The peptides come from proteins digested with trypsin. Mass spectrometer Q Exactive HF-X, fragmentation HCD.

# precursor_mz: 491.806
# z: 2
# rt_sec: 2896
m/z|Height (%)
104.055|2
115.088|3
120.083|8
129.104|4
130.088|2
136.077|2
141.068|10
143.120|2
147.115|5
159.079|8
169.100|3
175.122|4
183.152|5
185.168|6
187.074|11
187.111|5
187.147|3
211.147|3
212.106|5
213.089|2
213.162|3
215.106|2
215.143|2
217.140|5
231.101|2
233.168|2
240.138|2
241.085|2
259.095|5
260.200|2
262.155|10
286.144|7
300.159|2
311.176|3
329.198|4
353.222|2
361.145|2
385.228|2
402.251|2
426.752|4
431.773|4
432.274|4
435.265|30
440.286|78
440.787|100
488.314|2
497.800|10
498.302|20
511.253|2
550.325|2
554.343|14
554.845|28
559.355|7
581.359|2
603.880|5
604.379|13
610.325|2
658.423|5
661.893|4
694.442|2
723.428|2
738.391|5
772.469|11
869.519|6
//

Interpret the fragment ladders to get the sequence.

The precursor at m/z 491.806, charge 2+, has a neutral mass of 981.597 Da.

From the C-terminus, the y series, with water plus one proton (19.018) as its origin:
y1 147.115: +128.097 = K
y2 260.200: +113.085 = L/I
y4 488.314: +228.114 = a gap that may be D + L/I, or E + V (this step gives no order)
y5 559.355: +71.041 = A
y6 658.423: +99.068 = V
y7 772.469: +114.046 = N
y8 869.519: +97.050 = P
Last y ion to whole peptide (MH+): 113.09 = L/I

These steps get as far as LPNVA[gap 228.114]LK, leaving the gaps open. Each L may be isoleucine.

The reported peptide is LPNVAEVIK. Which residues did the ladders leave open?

228.114 Da is EV, whose residues add up to 228.111.
Total: 981.586 Da calculated, 981.597 Da from the precursor.

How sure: 99%
Fragment matches:
129.104,y1-H2O
130.088,y1-NH3
147.115,y1
183.152,a2
211.147,b2
260.200,y2
426.752,y8-NH3++
435.265,y8++
488.314,y4
559.355,y5
658.423,y6
772.469,y7
869.519,y8